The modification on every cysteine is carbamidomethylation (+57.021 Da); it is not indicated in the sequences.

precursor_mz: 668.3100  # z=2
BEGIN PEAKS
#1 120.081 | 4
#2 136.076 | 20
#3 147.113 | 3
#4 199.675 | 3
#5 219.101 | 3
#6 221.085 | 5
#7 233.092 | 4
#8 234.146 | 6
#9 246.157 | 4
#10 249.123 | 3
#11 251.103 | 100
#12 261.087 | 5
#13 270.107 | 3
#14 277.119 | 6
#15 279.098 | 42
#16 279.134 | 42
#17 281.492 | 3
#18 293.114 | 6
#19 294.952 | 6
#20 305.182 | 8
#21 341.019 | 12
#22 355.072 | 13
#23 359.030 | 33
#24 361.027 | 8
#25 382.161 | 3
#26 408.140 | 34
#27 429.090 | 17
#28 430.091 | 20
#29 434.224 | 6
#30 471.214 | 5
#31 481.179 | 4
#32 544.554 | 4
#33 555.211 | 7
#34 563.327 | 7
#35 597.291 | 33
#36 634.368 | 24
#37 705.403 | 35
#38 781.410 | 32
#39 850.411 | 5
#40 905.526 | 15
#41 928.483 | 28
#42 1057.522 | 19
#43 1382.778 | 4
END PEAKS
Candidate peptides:
1. N[Deamidated]YEFLAYEASK	0.99
Modifications: deamidation on N1
Calculated monoisotopic mass: 1334.6030 Da
Precursor mass error: +1.8 ppm
Source protein: D-amino acid oxidase regulator (DAOA, P59103)
Position in protein: 110-120
Precursor neutral mass: 1334.605 Da
Order not shown by the fragments: N1-Y2, L5-A6
Assignments:
BEGIN PEAKS
#1 120.081 | 4 "immonium F"
#2 136.076 | 20 "immonium Y"
#3 147.113 | 3 "y1"
#4 199.675 | 3 "?"
#5 219.101 | 3 "?"
#6 221.085 | 5 "?"
#7 233.092 | 4 "?"
#8 234.146 | 6 "y2"
#9 246.157 | 4 "?"
#10 249.123 | 3 "int. EF-CO"
#11 251.103 | 100 "a2"
#12 261.087 | 5 "b2-H2O"
#13 270.107 | 3 "?"
#14 277.119 | 6 "int. EF"
#15 279.098 | 42 "b2"
#16 279.134 | 42 "?"
#17 281.492 | 3 "?"
#18 293.114 | 6 "int. YE"
#19 294.952 | 6 "?"
#20 305.182 | 8 "y3"
#21 341.019 | 12 "?"
#22 355.072 | 13 "?"
#23 359.030 | 33 "?"
#24 361.027 | 8 "?"
#25 382.161 | 3 "?"
#26 408.140 | 34 "b3"
#27 429.090 | 17 "?"
#28 430.091 | 20 "?"
#29 434.224 | 6 "y4"
#30 471.214 | 5 "?"
#31 481.179 | 4 "?"
#32 544.554 | 4 "?"
#33 555.211 | 7 "b4"
#34 563.327 | 7 "?"
#35 597.291 | 33 "y5"
#36 634.368 | 24 "?"
#37 705.403 | 35 "?"
#38 781.410 | 32 "y7"
#39 850.411 | 5 "?"
#40 905.526 | 15 "?"
#41 928.483 | 28 "y8"
#42 1057.522 | 19 "y9"
#43 1382.778 | 4 "?"
END PEAKS

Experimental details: The sample originates from Homo sapiens. Enzyme: trypsin. The data were collected using HCD fragmentation.